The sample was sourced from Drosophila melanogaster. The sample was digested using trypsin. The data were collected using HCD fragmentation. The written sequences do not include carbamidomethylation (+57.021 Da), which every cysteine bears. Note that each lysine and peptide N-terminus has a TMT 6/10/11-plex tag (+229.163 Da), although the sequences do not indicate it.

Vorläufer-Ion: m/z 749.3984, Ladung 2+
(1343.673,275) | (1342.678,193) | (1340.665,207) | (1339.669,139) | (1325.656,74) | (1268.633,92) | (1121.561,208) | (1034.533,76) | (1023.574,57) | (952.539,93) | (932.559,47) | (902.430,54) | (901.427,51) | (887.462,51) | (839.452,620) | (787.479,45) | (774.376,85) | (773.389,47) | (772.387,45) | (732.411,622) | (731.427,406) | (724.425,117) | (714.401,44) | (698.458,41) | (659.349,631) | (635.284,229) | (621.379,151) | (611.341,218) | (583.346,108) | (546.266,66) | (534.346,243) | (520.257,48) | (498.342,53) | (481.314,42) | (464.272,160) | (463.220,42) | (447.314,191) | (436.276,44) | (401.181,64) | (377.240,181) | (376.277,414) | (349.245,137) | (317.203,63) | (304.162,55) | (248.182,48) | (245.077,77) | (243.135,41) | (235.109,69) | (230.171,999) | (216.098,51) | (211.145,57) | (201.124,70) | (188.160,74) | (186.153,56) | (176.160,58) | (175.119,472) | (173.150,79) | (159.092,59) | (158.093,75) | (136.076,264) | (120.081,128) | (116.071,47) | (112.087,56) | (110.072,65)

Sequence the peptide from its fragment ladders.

Precursor m/z = 749.3984, charge = 2+, neutral mass = 1496.782 Da.

y series, reading in from the C-terminus, initial value water plus a proton (19.018):
y1 175.119: +156.101 = R
y2 304.162: +129.043 = E
y? 546.266: +242.104 = possibly N + Q
y? 659.349: +113.083 = L/I
y? 774.376: +115.027 = D
y? 887.462: +113.086 = L/I
y? 1034.533: +147.071 = F
y? 1121.561: +87.028 = S
Delta (MH+ - last y): 376.23 = F with the terminal +229.16

b series read N-terminus first; origin at a proton (1.007):
b1 377.240: +376.233 = F with the terminal +229.16
b2 464.272: +87.032 = S
b3 611.341: +147.069 = F
b4 724.425: +113.084 = L/I
b5 839.452: +115.027 = D
b6 952.539: +113.087 = L/I
b7 1023.574: +71.035 = A

Joining the ladders at b 1023.574 and y 304.162: 171.06 = possibly G + N

These singly charged ions give only part of the sequence: FSFLDLA(171.06 Da)ER. L stands for leucine or isoleucine, which have the same mass.

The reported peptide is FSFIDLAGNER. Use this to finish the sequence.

The gap of 171.06 is GN, calculated 171.064.
Whole peptide: calculated 1496.783 Da, measured 1496.782.

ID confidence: confident, 99%
Assigned peaks: 112.09 [immonium R-NH3], 120.08 [immonium F], 158.09 [y(1)-NH3], 175.12 [y(1)], 230.17 [whole tag], 304.16 [y(2)], 349.25 [a(1)], 377.24 [b(1)], 401.18 [y(3)-NH3], 436.28 [a(2)], 463.22 [internal SFID], 464.27 [b(2)], 546.27 [y(5)], 583.35 [a(3)], 611.34 [b(3)], 659.35 [y(6)], 724.43 [b(4)], 774.38 [y(7)], 839.45 [b(5)], 887.46 [y(8)], 952.54 [b(6)], 1023.57 [b(7)], 1034.53 [y(9)], 1121.56 [y(10)]